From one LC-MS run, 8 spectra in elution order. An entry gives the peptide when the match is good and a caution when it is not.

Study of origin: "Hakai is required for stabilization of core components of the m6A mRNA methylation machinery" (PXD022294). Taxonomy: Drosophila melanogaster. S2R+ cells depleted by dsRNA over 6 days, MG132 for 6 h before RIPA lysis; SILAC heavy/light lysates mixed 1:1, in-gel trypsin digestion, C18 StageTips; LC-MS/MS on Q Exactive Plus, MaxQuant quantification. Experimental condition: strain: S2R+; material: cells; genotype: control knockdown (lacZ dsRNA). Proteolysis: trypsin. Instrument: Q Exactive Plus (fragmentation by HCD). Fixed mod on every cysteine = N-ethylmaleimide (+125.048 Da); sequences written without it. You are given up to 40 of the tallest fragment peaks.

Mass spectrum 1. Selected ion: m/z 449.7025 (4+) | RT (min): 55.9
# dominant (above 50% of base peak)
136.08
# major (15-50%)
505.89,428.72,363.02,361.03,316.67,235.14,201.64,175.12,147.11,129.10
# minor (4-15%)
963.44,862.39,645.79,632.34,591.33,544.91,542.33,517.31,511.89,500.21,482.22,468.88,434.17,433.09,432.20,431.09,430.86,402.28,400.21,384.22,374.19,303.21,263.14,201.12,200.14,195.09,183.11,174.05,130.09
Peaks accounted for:
175.12 y1 +R
303.21 y2 +K
402.28 y3 +V
201.64 y3++
517.31 y4 +D
632.34 y5 +D
316.67 y5++
374.19 y6++ +D
862.39 y7 +D
963.44 y8 +T
482.22 y8++
645.79 y10++ +HW[Trp->Kynurenin]
430.86 y10+++
468.88 y11+++ +N
511.89 y12+++ +E
544.91 y13+++ +V
263.14 b2 +YV
235.14 a2
136.08 Imm-Y
Shortlist:
1. YVENHW[Trp->Kynurenin]TDDDDVKR, 85%
2. another sequence or form, 15%
Mods: oxidation to kynurenine on W6; Calculated monoisotopic mass: 1794.7809 Da; Share of listed intensity explained: 55%; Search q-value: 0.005; Source protein: Importin-9 (Ipo9, Q9VGP4); Organism: Drosophila melanogaster

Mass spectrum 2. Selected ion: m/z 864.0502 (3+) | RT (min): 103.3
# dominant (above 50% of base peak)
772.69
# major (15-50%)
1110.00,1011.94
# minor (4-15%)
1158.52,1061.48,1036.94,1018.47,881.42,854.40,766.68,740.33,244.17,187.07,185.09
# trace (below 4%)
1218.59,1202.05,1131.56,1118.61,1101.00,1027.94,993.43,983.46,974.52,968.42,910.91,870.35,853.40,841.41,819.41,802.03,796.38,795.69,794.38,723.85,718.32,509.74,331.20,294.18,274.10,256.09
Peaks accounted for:
244.17 y2 +PK
331.20 y3 +S
794.38 y6 +YHY
881.42 y7 +S
1018.47 y8 +H
509.74 y8++
1131.56 y9 +L
1218.59 y10 +S
723.85 y12++ +VE
853.40 y15++ +GSD
910.91 y16++ +D
968.42 y17++ +D
1011.94 y18++ +S
1061.48 y19++ +V
1110.00 y20++ +P
1158.52 y21++ +P
772.69 y21+++
1202.05 y22++ +S
187.07 b2 +DA
274.10 b3 +S
1101.00 y20-H2O++
256.09 b3-H2O
185.09 SP internal
294.18 PPV internal
Shortlist:
1. DASPPVSDDGSDVESLHSYHYSPK isolated at M+1, 99%
Mods: none; Calculated monoisotopic mass: 2588.1303 Da; Share of listed intensity explained: 80%; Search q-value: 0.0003; Source protein: PH and SEC7 domain-containing protein (Efa6, E1JIT7); Organism: Drosophila melanogaster

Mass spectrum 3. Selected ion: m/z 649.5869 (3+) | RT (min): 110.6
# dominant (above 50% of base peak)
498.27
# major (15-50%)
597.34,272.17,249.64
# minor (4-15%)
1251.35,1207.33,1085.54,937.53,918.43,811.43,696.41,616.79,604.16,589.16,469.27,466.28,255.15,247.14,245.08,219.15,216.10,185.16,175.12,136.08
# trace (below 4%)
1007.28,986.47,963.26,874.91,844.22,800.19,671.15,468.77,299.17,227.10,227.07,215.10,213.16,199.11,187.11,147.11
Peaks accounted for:
175.12 y1 +R
272.17 y2 +P
498.27 y4 +PE
249.64 y4++
597.34 y5 +V
299.17 y5++
696.41 y6 +V
811.43 y7 +D
616.79 y10++ +EYE
216.10 b2 +SQ
844.22 b7
1007.28 b8 +Y
1251.35 b10 +ED
255.15 y2-NH3
1085.54 y9-H2O
187.11 DV-CO internal
199.11 PE-CO internal
215.10 DV internal
227.07 DE-H2O internal
227.10 PE internal
245.08 DE internal
136.08 Imm-Y
Shortlist:
1. SQTTEDEYEDVVPEPR plus an iron(III) ion in place of three protons (+52.911 Da), site not determined, 90%

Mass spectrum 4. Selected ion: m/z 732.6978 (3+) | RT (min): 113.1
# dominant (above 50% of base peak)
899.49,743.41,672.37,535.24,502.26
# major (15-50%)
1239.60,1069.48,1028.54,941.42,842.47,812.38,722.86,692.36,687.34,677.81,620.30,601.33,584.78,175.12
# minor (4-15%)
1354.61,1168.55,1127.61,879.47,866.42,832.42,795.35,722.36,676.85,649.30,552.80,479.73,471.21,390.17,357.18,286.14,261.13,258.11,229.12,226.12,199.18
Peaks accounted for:
175.12 y1 +R
502.26 y4 +PTE
601.33 y5 +V
672.37 y6 +A
743.41 y7 +A
842.47 y8 +V
899.49 y9 +G
1028.54 y10 +E
1127.61 y11 +V
812.38 b7
941.42 b8 +E
471.21 b8++
1069.48 b9 +Q
535.24 b9++
1168.55 b10 +V
584.78 b10++
649.30 b11++ +E
1354.61 b12 +G
677.81 b12++
795.35 b7-NH3
229.12 EV internal
258.11 EQ internal
286.14 VEG internal
357.18 VEQ internal
Shortlist:
1. [Delta:H(2)C(2)]-QGKDEEVEQVEGVAAVPTER, 55%
2. another sequence or form, 45%

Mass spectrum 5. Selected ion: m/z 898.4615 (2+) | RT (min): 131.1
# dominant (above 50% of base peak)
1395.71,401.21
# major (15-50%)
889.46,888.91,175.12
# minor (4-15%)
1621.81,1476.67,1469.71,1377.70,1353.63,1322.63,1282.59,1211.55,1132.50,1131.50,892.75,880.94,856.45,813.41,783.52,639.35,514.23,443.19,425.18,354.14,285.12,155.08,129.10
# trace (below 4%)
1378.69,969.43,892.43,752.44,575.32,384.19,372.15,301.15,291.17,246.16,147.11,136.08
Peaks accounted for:
175.12 y1 +R
401.21 y3 +PE
1322.63 y11
1469.71 y12 +F
813.41 y13++ +R
1395.71 b11
1621.81 b13 +PE
384.19 y3-NH3
1377.70 b11-H2O
1378.69 b11-NH3
889.46 precursor-H2O++
136.08 Imm-Y
Shortlist:
1. [Acetyl]-KRFPYYNIVGDPER, 30%
2. another sequence or form, 70%

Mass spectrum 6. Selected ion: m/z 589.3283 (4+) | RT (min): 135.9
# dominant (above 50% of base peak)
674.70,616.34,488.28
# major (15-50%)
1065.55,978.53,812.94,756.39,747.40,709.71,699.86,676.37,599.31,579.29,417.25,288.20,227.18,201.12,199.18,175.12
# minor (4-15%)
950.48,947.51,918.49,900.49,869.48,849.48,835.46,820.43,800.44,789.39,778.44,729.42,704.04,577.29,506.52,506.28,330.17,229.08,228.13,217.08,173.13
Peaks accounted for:
175.12 y1 +R
288.20 y2 +I
417.25 y3 +E
488.28 y4 +A
616.34 y5 +Q
729.42 y6 +L
900.49 y8 +GN
709.71 y18+++
227.18 b2 +IL
812.94 b14++
869.48 b15++ +L
599.31 y5-NH3
947.51 y16-NH3++
199.18 a2
173.13 LS-CO internal
201.12 LS internal
217.08 SE internal
228.13 NL internal
330.17 LSE internal
Shortlist:
1. ILSELFHKKEEVGNLQAEIR isolated at M+1, 90%
Mods: none; Calculated monoisotopic mass: 2352.2801 Da; Share of listed intensity explained: 59%; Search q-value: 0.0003; Source protein: non-specific serine/threonine protein kinase (sti, M9PI41); Organism: Drosophila melanogaster

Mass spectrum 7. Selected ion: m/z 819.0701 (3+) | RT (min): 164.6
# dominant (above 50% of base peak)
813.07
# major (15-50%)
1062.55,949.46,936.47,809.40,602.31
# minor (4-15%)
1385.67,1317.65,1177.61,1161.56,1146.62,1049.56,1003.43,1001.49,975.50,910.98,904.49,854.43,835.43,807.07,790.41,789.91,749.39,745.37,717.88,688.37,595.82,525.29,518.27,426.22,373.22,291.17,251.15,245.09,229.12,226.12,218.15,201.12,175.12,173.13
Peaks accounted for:
218.15 y2 +AK
602.31 y6
749.39 y7 +F
949.46 y9 +EA
1062.55 y10 +L
595.82 y11++ +K
717.88 y13++ +PF
789.91 y15++ +GS
854.43 y16++ +E
910.98 y17++ +I
975.50 y18++ +E
201.12 y2-NH3
245.09 b2-H2O
1003.43 b9-H2O
745.37 b13-NH3++
809.40 b14-H2O++
813.07 precursor-H2O+++
373.22 PFK internal
790.41 y15++ isotope
Shortlist:
1. [Acetyl]-YGDKEIEGSPFKLEAFPTGEAK, 80%
2. another sequence or form, 20%

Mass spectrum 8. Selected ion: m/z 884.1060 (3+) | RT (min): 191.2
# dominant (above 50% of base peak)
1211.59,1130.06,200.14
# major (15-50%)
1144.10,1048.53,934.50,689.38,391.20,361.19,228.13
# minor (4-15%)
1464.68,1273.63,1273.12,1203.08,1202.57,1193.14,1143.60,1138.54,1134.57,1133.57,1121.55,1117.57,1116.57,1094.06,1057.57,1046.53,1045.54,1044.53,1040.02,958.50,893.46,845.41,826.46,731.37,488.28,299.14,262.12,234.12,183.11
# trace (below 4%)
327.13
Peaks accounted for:
488.28 y4
731.37 y6 +NE
845.41 y7 +N
958.50 y8 +L
1057.57 y9 +V
826.46 y14++
934.50 y16++ +SE
1048.53 y17++ +C
1130.06 y18++ +Y
1211.59 y19++ +Y
228.13 b2 +NI
391.20 b3 +Y
1138.54 b18++
1040.02 y17-NH3++
1121.55 y18-NH3++
1203.08 y19-NH3++
200.14 a2
299.14 YY-CO internal
327.13 YY internal
Shortlist:
1. NIYYCSEPIRDLVLNNENNIK isolated at M+1, 99%
Mods: only the fixed ones; Calculated monoisotopic mass: 2648.2905 Da; Share of listed intensity explained: 70%; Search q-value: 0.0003; Source protein: tRNA (cytosine(34)-C(5))-methyltransferase (Nsun2, Q9W4M9); Organism: Drosophila melanogaster